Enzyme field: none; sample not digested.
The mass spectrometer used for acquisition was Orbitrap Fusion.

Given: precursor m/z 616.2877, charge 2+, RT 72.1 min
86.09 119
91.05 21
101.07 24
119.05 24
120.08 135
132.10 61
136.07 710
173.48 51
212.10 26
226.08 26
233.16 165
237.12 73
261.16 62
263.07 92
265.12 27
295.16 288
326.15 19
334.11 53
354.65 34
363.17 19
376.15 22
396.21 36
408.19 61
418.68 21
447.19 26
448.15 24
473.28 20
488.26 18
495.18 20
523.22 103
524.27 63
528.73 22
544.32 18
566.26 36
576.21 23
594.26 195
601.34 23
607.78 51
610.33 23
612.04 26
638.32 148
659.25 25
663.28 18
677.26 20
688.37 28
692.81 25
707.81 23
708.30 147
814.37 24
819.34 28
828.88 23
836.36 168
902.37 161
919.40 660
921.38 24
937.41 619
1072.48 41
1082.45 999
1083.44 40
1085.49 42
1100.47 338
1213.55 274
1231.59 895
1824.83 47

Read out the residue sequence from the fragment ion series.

Precursor at m/z 616.2877 and 2+, hence neutral mass 1230.561 Da.

The y ions, taken from the C-terminus, build up from water plus a proton (19.018):
y1 132.10: +113.08 = L/I
y2 295.16: +163.06 = Y
y3 396.21: +101.05 = T
y4 524.27: +128.06 = Q
y5 638.32: +114.05 = N
Gap from the last y ion to MH+: 593.25 = an unread stretch

b ladder, read from the N-terminal end, beginning with a proton (1.007):
b2 261.16: +260.15 = tentatively F + L/I, order unknown
b3 408.19: +147.03 = M(+15.99)
b4 523.22: +115.03 = D
b5 594.26: +71.04 = A
b6 708.30: +114.04 = N
b7 836.36: +128.06 = Q
b8 937.41: +101.05 = T
b9 1100.47: +163.06 = Y
Taking water and the last b ion from MH+ leaves 113.09 = L/I

Result: [gap 260.15]M(ox)DANQTYL, incomplete where a mass is shown. I and L are not distinguished.

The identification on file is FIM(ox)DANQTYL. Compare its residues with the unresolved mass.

260.15 = FI (calculated 260.152)
The peptide's calculated mass is 1230.559 Da.

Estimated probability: 99%
Marked peaks:
ion	m/z
L/I immonium	86.09
Q immonium	101.07
F immonium	120.08
y1	132.10
Y immonium	136.07
a2	233.16
int(TY-CO)	237.12
b2	261.16
int(M(ox)D)	263.07
int(TY)	265.12
y2	295.16
int(M(ox)DA)	334.11
int(IM(ox)D)	376.15
y3	396.21
b3	408.19
int(IM(ox)DA)	447.19
int(M(ox)DAN)	448.15
b4	523.22
y4	524.27
a5	566.26
b5	594.26
precursor-NH3²⁺	607.78
y5	638.32
b6	708.30
b7-NH3	819.34
b7	836.36
b8-H2O	919.40
b8	937.41
a9	1072.48
b9-H2O	1082.45
b9-NH3	1083.44
b9	1100.47